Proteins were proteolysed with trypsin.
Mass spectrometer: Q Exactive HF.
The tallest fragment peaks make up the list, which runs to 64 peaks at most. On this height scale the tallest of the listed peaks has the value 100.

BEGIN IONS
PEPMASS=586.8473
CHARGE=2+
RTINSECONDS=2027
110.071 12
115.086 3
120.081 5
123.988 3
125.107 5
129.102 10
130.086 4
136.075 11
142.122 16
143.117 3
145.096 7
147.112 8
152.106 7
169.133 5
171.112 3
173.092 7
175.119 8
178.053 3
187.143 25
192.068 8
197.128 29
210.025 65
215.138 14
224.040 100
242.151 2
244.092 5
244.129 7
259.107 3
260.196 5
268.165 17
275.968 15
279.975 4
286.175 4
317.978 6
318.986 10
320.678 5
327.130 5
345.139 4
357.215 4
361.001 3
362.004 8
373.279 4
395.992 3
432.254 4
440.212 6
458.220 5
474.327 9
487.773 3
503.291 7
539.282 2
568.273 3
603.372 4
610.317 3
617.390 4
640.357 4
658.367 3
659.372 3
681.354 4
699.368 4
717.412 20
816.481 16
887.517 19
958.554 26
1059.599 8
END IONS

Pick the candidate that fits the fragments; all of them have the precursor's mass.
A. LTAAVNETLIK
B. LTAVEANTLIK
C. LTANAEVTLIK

Answer: A
Matched b and y ions stand at 14 for A, 10 for B and 10 for C.

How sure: 0.99
Ions assigned: y_1-H2O = 129.10 | y_1-NH3 = 130.09 | y_1 = 147.11 | a_2 = 187.14 | b_2-H2O = 197.13 | b_2 = 215.14 | int AAV = 242.15 | int TAA = 244.13 | y_2 = 260.20 | b_3-H2O = 268.17 | b_3 = 286.18 | int NET-H2O = 327.13 | int NET = 345.14 | b_4 = 357.22 | y_3 = 373.28 | int NETL = 458.22 | y_4 = 474.33 | y_5 = 603.37 | b_7-H2O = 681.35 | b_7 = 699.37 | y_6 = 717.41 | y_7 = 816.48 | y_8 = 887.52 | y_9 = 958.55 | y_10 = 1059.60